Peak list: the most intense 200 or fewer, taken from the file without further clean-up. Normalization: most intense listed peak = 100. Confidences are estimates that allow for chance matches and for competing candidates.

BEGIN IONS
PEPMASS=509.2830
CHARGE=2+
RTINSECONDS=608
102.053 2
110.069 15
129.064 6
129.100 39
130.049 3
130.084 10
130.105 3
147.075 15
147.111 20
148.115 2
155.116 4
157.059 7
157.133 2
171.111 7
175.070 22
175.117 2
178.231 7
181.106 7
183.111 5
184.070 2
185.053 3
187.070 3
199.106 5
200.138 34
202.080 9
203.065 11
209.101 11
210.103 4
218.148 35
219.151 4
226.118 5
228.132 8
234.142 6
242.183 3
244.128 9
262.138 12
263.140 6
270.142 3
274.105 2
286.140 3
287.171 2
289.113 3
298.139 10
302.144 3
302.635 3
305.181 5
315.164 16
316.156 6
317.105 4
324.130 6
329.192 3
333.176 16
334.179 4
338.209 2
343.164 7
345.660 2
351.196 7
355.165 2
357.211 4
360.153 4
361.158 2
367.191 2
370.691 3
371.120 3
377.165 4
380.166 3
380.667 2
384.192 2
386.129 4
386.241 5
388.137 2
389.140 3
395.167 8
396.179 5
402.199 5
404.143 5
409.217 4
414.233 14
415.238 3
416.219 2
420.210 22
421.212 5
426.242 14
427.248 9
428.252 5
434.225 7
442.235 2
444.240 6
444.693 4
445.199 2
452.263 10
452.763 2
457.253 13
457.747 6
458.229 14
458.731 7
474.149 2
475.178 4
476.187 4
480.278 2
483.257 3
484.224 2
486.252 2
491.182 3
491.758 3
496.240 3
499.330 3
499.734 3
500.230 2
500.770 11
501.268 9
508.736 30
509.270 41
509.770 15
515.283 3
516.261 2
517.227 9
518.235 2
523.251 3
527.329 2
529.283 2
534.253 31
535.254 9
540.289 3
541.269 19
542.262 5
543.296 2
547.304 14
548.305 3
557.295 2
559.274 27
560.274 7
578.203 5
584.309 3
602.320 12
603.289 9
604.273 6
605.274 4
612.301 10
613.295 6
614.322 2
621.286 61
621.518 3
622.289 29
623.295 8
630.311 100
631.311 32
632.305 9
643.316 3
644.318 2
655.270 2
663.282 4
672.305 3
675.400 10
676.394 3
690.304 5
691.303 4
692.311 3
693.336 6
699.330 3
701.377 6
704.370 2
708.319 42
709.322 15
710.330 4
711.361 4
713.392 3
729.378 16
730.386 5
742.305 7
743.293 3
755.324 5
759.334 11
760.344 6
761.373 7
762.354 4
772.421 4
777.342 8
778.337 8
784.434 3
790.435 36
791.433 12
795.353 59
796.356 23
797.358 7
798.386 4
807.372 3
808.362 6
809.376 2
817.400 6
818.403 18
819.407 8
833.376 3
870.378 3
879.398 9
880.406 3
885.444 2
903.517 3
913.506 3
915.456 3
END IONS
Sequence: NLDKLEASK (99%)
PTMs: none
Formula: C43H76N12O16
Error: +1.2 ppm
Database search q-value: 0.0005
Neutral mass: 1016.551 Da
Residues whose order the peaks leave open: none
Peak assignments: immonium E at 102.053, y1-H2O at 129.100, y1-NH3 at 130.084, y1-H2O iso1 at 130.105, y1 at 147.111, y1 iso1 at 148.115, a2 at 200.138, y4-NH3++ at 209.101, b2 at 228.132, y2 at 234.142, y3-H2O at 287.171, y3 at 305.181, a3 at 315.164, y6++ at 338.209, b3 at 343.164, y4-H2O at 416.219, y4 at 434.225, y8++ at 452.263, y8++ iso1 at 452.763, p-NH3++ at 500.770, p-NH3++ iso1 at 501.268, y5 at 547.304, y5 iso1 at 548.305, y6 at 675.400, b6 at 713.392, y7-H2O at 772.421, y7 at 790.435, y7 iso1 at 791.433, y8 at 903.517
Further peaks fit a co-eluting peptide: HADAPFDDK/2 at m/z 508.23, with y2 at 262.138, b3 at 324.130, y3 at 377.165, b4 at 395.167, y5 at 621.286

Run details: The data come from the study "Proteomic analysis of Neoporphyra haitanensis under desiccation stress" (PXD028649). Sample from Pyropia haitanensis. The sample: material: thalli; treatment: desiccation to 5% relative water content. The enzyme used for digestion was trypsin. Fragmentation: HCD; instrument: Orbitrap Fusion Lumos.